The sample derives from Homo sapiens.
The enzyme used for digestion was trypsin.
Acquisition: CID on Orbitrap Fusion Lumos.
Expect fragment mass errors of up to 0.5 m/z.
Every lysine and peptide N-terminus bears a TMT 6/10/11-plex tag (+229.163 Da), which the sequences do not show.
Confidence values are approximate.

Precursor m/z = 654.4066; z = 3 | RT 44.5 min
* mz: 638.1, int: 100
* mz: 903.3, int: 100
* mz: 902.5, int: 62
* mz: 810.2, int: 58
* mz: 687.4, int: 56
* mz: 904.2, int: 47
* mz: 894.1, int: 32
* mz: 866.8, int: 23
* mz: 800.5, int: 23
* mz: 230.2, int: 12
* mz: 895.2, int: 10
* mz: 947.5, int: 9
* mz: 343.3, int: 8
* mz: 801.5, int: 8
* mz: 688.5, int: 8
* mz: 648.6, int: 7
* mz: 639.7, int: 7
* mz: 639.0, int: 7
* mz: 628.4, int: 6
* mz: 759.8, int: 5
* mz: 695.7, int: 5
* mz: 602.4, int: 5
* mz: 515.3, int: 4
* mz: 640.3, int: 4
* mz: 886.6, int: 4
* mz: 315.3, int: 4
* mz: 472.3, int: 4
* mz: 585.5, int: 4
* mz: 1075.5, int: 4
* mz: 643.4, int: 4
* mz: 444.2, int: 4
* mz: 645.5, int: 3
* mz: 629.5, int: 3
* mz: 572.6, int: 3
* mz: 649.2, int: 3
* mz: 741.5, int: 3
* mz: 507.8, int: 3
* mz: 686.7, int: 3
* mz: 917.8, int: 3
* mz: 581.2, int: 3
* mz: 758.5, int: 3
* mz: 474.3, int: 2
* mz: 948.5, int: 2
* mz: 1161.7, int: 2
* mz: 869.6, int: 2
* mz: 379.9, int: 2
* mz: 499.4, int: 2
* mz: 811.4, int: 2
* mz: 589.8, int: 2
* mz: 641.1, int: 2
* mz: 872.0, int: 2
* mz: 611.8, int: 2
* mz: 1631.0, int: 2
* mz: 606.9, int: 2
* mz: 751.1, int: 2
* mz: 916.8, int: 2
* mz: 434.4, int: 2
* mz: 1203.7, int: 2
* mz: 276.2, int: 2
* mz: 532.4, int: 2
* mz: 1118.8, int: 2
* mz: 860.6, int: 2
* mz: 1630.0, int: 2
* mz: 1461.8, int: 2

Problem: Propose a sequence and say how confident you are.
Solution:
* ITQDIFQQLLKR (confident)

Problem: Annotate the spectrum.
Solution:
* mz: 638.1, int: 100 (y8++)
* mz: 903.3, int: 100 (unknown)
* mz: 902.5, int: 62 (unknown)
* mz: 810.2, int: 58 (y11++)
* mz: 687.4, int: 56 (b4)
* mz: 904.2, int: 47 (unknown)
* mz: 894.1, int: 32 (b11++)
* mz: 866.8, int: 23 (unknown)
* mz: 800.5, int: 23 (b5)
* mz: 230.2, int: 12 (unknown)
* mz: 895.2, int: 10 (unknown)
* mz: 947.5, int: 9 (b6)
* mz: 343.3, int: 8 (b1)
* mz: 801.5, int: 8 (b5 13C)
* mz: 688.5, int: 8 (b4 13C)
* mz: 648.6, int: 7 (precursor-H2O+++)
* mz: 639.7, int: 7 (unknown)
* mz: 639.0, int: 7 (unknown)
* mz: 628.4, int: 6 (y3-NH3)
* mz: 759.8, int: 5 (unknown)
* mz: 695.7, int: 5 (unknown)
* mz: 602.4, int: 5 (b8++)
* mz: 515.3, int: 4 (y2-NH3)
* mz: 640.3, int: 4 (unknown)
* mz: 886.6, int: 4 (y5)
* mz: 315.3, int: 4 (a1)
* mz: 472.3, int: 4 (unknown)
* mz: 585.5, int: 4 (unknown)
* mz: 1075.5, int: 4 (b7)
* mz: 643.4, int: 4 (unknown)
* mz: 444.2, int: 4 (b2)
* mz: 645.5, int: 3 (y3)
* mz: 629.5, int: 3 (y3-NH3 13C)
* mz: 572.6, int: 3 (unknown)
* mz: 649.2, int: 3 (unknown)
* mz: 741.5, int: 3 (y4-NH3)
* mz: 507.8, int: 3 (y6++)
* mz: 686.7, int: 3 (unknown)
* mz: 917.8, int: 3 (unknown)
* mz: 581.2, int: 3 (y7++)
* mz: 758.5, int: 3 (y4)
* mz: 474.3, int: 2 (b6++)
* mz: 948.5, int: 2 (b6 13C)
* mz: 1161.7, int: 2 (y7)
* mz: 869.6, int: 2 (y5-NH3)
* mz: 379.9, int: 2 (y4++)
* mz: 499.4, int: 2 (unknown)
* mz: 811.4, int: 2 (unknown)
* mz: 589.8, int: 2 (unknown)
* mz: 641.1, int: 2 (unknown)
* mz: 872.0, int: 2 (unknown)
* mz: 611.8, int: 2 (unknown)
* mz: 1631.0, int: 2 (unknown)
* mz: 606.9, int: 2 (unknown)
* mz: 751.1, int: 2 (unknown)
* mz: 916.8, int: 2 (unknown)
* mz: 434.4, int: 2 (unknown)
* mz: 1203.7, int: 2 (b8)
* mz: 276.2, int: 2 (unknown)
* mz: 532.4, int: 2 (y2)
* mz: 1118.8, int: 2 (unknown)
* mz: 860.6, int: 2 (unknown)
* mz: 1630.0, int: 2 (unknown)
* mz: 1461.8, int: 2 (unknown)

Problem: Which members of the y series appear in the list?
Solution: y2, y3, y4, y5, y6, y7, y8 and y11.

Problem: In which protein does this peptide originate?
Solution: Methionine--tRNA ligase, cytoplasmic (MARS1, P56192), residues 365 to 376.